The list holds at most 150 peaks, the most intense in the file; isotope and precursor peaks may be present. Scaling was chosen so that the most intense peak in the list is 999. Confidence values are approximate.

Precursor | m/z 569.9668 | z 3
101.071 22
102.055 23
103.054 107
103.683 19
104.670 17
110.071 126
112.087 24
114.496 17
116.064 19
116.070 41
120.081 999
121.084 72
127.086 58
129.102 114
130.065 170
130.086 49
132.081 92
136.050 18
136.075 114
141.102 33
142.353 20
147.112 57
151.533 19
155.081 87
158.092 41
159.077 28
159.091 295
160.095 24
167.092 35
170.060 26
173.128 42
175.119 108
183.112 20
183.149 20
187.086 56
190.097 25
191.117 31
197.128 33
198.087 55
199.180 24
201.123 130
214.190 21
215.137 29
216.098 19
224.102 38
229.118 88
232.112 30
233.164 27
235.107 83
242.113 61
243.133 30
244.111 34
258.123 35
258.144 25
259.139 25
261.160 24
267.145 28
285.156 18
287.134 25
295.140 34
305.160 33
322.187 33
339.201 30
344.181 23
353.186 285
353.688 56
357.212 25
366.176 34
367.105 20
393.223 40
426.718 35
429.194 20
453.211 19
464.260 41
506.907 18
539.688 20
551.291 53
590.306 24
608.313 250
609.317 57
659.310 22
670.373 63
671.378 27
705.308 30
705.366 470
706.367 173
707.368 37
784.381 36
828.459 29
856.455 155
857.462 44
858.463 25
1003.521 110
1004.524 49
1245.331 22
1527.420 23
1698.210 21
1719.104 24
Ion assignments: 102.055 -> Imm-E; 112.087 -> Imm-R-17; 120.081 -> Imm-F; 121.084 -> Imm-F isotope; 127.086 -> int(PG-28); 155.081 -> int(PG); 158.092 -> y1-17; 159.077 -> int(SA); 159.091 -> Imm-W; 160.095 -> Imm-W isotope; 175.119 -> y1; 198.087 -> int(GSA-18); 201.123 -> int(LD-28); 214.190 -> a2; 215.137 -> int(LE-28); 216.098 -> int(GSA); 224.102 -> int(PGS-18); 229.118 -> int(LD); 242.113 -> int(PGS); 243.133 -> int(LE); 258.123 -> int(AW); 267.145 -> y5-18^2+; 287.134 -> int(GSAA); 305.160 -> y2-17; 322.187 -> y2; 339.201 -> b3-18; 344.181 -> y7-18^2+; 353.186 -> y7^2+; 353.688 -> y7^2+ isotope; 357.212 -> b3; 393.223 -> y3; 426.718 -> y8^2+; 429.194 -> int(DLEA); 464.260 -> y4; 551.291 -> y5; 590.306 -> y6-18; 608.313 -> y6; 609.317 -> y6 isotope; 670.373 -> b6; 671.378 -> b6 isotope; 705.366 -> y7; 706.367 -> y7 isotope; 707.368 -> y7 2nd isotope; 828.459 -> a7; 856.455 -> b7; 857.462 -> b7 isotope; 858.463 -> b7 2nd isotope; 1003.521 -> b8; 1004.524 -> b8 isotope
Best hit: KLDLEAWFPGSAAFR 0.99
Mods: none; Elemental formula: C81H118N20O21; Calculated mass: 1706.8780 Da; Precursor mass error: +0.3 ppm; Intensity explained: 70%; Cleavages seen: 10 of 14; From protein: serine--tRNA ligase (bma-sars-1, A0A0K0J7L3); Protein positions: 376-390; Measured neutral mass: 1706.879 Da

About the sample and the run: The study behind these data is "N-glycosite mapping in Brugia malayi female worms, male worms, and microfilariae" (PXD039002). The sample was obtained from Brugia malayi. The sample: material: microfilariae; time: microfilariae; treatment: PNGase F deglycosylation in 18O water; extract: total tryptic peptides (no enrichment). Proteins were proteolysed with trypsin. These are HCD spectra acquired on Q Exactive.